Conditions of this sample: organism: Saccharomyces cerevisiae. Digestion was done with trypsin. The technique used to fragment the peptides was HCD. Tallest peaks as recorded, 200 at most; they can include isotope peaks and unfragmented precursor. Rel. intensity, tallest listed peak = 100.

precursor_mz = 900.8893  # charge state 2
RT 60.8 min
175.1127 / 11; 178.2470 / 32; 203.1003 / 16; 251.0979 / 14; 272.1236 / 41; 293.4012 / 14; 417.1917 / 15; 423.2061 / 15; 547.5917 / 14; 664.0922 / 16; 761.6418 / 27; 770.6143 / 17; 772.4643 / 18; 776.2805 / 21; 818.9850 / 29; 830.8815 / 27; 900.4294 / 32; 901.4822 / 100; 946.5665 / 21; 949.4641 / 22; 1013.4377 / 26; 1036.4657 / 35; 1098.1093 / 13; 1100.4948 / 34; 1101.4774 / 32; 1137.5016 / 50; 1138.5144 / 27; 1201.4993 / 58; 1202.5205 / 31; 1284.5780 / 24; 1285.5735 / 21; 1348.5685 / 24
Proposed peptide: TTSYFTSSSSNNTTM(ox)R
How sure: 90%
Modified residues: oxidation on M15
Chemical formula: C72H113N21O31S
Mass error: +0.5 ppm
Matched intensity: 34%
Bond coverage: 5 of 15
Precursor neutral mass: 1799.764 Da
Order not fixed by the main ion series: S3-Y4, T6-S7, S8-T13, T14-R16
Marked peaks: b2 203.1003 | b3-H2O 272.1236 | y3 423.2061 | y9 1013.4377 | y11-CH4SO 1137.5016 | y11-CH4SO isotope 1138.5144 | y11 1201.4993 | y12-CH4SO 1284.5780 | y12-CH4SO isotope 1285.5735 | y12 1348.5685